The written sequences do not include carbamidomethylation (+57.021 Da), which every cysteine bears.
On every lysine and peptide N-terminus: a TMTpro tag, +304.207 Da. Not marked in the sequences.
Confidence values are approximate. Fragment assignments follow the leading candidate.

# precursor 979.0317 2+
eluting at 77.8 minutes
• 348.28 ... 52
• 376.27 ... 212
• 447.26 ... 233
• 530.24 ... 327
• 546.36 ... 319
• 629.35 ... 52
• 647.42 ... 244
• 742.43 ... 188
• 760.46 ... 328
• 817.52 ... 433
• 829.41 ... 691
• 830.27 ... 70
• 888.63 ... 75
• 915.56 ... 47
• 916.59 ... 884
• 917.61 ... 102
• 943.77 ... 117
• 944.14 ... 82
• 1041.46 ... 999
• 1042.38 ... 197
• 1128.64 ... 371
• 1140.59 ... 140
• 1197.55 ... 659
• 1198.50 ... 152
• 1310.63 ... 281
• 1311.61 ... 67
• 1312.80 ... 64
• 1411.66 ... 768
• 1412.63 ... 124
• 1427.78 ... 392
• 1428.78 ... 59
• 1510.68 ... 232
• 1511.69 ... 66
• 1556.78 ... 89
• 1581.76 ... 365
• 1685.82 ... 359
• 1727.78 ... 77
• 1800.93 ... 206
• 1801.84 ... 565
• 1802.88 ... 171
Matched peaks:
530.24 y4
829.41 y7
1041.46 y9
1140.59 y10
1197.55 y11
1310.63 y12
1411.66 y13
1510.68 y14
1581.76 y15
376.27 b1
447.26 b2
546.36 b3
647.42 b4
760.46 b5
817.52 b6
916.59 b7
1128.64 b9
1312.80 b11
1427.78 b12
1556.78 b13
1685.82 b14
629.35 b4-H2O
742.43 b5-H2O
348.28 a1
888.63 a7
830.27 y7 isotope
917.61 b7 isotope
1042.38 y9 isotope
1198.50 y11 isotope
1311.61 y12 isotope
1412.63 y13 isotope
1428.78 b12 isotope
1511.69 y14 isotope
Top candidate: AAVTLGVPDALDEEPR
Probability: 0.99
PTMs: only the fixed ones; Chemical formula: C79[13C]7H142N20[15N]2O29; Monoisotopic mass: 1956.0489 Da; Error: -0.0 ppm; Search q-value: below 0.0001; Protein: O-methyltransferase (KY5_6672c, A0A291QIR9); Protein positions: 31-46; Organism: Streptomyces formicae; Measured neutral mass: 1956.049 Da

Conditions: Taxon: Streptomyces formicae. Conditions of this sample: material: whole-cell biomass; medium: SFM agar; time: 5 days growth. Digestion was done with trypsin. Fragmentation was carried out by CID, with Orbitrap Eclipse as the instrument. Fragments were measured at unit resolution, so match them within 0.5 m/z.